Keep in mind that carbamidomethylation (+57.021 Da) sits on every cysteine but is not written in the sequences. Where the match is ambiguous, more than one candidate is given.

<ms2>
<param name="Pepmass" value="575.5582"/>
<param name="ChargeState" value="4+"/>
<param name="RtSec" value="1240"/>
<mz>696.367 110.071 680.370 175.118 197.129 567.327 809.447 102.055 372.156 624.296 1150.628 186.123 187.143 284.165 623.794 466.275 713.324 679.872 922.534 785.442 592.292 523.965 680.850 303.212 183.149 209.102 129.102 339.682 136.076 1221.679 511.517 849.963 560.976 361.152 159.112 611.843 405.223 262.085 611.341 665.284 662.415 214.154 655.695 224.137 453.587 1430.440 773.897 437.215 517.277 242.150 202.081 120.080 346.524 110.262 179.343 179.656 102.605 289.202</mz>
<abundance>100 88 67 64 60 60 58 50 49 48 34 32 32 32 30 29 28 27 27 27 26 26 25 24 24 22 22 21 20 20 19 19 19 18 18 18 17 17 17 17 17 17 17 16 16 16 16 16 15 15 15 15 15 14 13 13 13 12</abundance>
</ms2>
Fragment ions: y1 at 175.12, y2 at 303.21, y3 at 466.28, y4 at 567.33, y4^2 at 284.17, y5 at 696.37, y6 at 809.45, y6^2 at 405.22, y7 at 922.53, y9 at 1150.63, y10 at 1221.68, y10^2 at 611.34, y11^2 at 679.87, y11^3 at 453.59, b2 at 242.15, y5-18^2 at 339.68, b2-18 at 224.14, b3-17 at 372.16, b6-18 at 713.32, b11-18^2 at 623.79, b11-17^2 at 624.30, a2 at 214.15, int(HA) at 209.10, int(M(ox)N) at 262.09, int(M(ox)NV) at 361.15, int(IHAD) at 437.22, E immonium at 102.06, H immonium at 110.07, Y immonium at 136.08, y10^2 13C at 611.84
Putative peptide: QLM(ox)NVEPIHADILLETYKR
ID confidence: 99%
Formula: C102H167N27O31S; Calculated mass: 2298.2042 Da; Bond coverage: 11 of 18; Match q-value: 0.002; Protein match: Receptor-type tyrosine-protein phosphatase C (PTPRC, P08575); Organism: Homo sapiens; Precursor neutral mass: 2298.204 Da

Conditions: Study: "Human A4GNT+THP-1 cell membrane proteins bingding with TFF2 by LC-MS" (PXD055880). The biological material was derived from Homo sapiens. The sample: strain: THP-1; treatment: pull-down with TFF2-3xFlag bait; extract: Flag co-immunoprecipitation, excised SDS-PAGE band. Protease for the digest: trypsin. MS instrument: Q Exactive HF | fragmentation: HCD.